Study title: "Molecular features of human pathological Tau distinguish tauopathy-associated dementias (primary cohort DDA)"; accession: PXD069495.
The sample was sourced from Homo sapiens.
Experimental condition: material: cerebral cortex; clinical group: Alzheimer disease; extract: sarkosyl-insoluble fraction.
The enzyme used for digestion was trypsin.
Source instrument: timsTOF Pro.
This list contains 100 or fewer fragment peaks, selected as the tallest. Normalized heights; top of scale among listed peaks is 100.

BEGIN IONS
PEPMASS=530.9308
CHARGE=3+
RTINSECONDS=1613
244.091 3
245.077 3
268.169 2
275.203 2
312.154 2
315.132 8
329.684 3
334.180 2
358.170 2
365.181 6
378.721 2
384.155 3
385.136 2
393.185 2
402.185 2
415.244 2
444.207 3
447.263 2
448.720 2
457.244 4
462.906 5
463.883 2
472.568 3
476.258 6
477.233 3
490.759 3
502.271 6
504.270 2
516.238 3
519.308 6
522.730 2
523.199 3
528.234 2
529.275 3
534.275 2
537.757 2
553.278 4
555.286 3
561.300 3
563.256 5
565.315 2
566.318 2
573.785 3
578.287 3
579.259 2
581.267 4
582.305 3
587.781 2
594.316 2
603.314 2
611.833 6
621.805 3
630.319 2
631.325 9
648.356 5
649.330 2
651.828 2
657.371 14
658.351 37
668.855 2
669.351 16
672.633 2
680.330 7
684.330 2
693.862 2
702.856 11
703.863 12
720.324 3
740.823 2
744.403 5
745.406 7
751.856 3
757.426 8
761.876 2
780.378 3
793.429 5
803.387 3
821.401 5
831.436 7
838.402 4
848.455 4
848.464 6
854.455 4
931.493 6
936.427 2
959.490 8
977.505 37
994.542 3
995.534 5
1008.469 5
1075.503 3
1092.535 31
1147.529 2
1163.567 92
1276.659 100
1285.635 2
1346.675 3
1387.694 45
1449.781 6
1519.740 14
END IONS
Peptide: ADQLADESLESTRR
Conf.: firm
Modified residues: none
Formula: C63H107N21O27
Error: +3.8 ppm
Share of listed intensity explained: 56%
From protein: Synaptosomal-associated protein 25 (SNAP25, P60880)
Organism: Homo sapiens
Observed mass: 1589.771 Da
Assigned peaks: 519.308 -> y4; 848.455 -> y7; 977.505 -> y8; 1092.535 -> y9; 1163.567 -> y10; 1276.659 -> y11; 702.856 -> y12++; 1519.740 -> y13; 315.132 -> b3; 415.244 -> y3-NH3; 502.271 -> y4-NH3; 631.325 -> y5-NH3; 744.403 -> y6-NH3; 831.436 -> y7-NH3; 959.490 -> y8-H2O; 1075.503 -> y9-NH3; 537.757 -> y9-H2O++; 630.319 -> y11-NH3++; 1387.694 -> y12-NH3; 693.862 -> y12-H2O++; 751.856 -> y13-NH3++; 245.077 -> internal-DE